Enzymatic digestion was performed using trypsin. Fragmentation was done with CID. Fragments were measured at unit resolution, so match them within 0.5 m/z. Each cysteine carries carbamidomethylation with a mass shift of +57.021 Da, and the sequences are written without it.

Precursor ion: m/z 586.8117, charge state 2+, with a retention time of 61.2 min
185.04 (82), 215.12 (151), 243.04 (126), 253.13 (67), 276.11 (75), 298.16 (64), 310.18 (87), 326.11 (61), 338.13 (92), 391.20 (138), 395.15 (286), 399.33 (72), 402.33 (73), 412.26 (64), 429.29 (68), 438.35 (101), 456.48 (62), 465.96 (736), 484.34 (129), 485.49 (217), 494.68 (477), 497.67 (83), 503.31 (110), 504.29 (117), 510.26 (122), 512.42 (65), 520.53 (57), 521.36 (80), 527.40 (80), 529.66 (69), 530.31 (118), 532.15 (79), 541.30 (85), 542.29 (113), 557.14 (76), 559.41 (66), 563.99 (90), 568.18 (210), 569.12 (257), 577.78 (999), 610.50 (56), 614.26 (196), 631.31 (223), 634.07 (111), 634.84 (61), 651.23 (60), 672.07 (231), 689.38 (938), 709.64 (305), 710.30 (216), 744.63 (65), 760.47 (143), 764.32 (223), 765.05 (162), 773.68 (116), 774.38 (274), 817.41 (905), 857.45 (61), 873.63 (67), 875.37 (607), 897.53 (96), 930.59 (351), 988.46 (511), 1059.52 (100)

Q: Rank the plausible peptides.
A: ELIGAGQLDEK (confidence 0.99)

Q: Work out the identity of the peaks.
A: 215.12 [a2], 243.04 [b2], 276.11 [y2], 391.20 [y3], 465.96 [y9++], 484.34 [b5], 504.29 [y4], 541.30 [b6], 577.78 [p-H2O++], 651.23 [b7-H2O], 689.38 [y6], 760.47 [y7], 817.41 [y8], 897.53 [b9], 930.59 [y9]